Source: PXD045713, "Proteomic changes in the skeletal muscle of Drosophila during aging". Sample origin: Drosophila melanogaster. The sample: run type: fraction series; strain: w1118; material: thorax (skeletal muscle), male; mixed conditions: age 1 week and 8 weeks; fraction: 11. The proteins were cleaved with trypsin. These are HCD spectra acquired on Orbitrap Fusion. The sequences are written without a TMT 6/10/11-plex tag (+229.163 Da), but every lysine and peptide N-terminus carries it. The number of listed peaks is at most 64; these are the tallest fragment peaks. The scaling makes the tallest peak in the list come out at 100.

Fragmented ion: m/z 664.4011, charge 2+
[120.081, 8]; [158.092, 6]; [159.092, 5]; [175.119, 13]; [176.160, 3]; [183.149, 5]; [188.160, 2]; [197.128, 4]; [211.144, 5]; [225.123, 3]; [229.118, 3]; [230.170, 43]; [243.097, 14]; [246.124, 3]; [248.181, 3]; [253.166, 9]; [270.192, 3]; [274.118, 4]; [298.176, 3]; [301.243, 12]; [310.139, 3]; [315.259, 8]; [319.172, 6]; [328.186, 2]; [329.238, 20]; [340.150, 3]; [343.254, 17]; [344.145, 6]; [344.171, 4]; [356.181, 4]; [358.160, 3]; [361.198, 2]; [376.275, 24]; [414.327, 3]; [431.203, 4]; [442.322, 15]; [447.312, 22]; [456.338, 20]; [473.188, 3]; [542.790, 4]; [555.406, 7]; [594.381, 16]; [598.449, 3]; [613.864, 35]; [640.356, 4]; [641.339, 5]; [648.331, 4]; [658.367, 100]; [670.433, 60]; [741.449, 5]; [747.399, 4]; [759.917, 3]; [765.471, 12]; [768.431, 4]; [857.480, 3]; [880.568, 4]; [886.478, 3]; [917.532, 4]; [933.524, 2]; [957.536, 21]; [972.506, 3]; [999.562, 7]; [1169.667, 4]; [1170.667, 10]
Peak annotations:
mz,ion
175.12,y1+ +R
361.20,y2+ +W
658.37,y5+ +PLS
886.48,y7+ +ID
999.56,y8+ +I
329.24,b1+ +V
442.32,b2+ +I
555.41,b3+ +I
670.43,b4+ +D
880.57,b6+ +PL
158.09,y1-NH3+
344.17,y2-NH3+
431.20,y3-NH3+
640.36,y5-H2O+
641.34,y5-NH3+
301.24,a1+
414.33,a2+
183.15,internal PL-CO
211.14,internal PL
229.12,internal ID
246.12,internal SW-CO
274.12,internal SW
298.18,internal PLS
159.09,W immonium
230.17,whole tag
Call: VIIDPLSWR [0.99]
PTMs: only the fixed ones; Theoretical neutral mass: 1326.7863 Da; Precursor mass error: +1.0 ppm; Intensity explained: 53%; Backbone bonds with an ion: 7 of 8; Protein match: Protein bark beetle (bark, M9NDE3); Protein positions: 2704-2712; Taxon: Drosophila melanogaster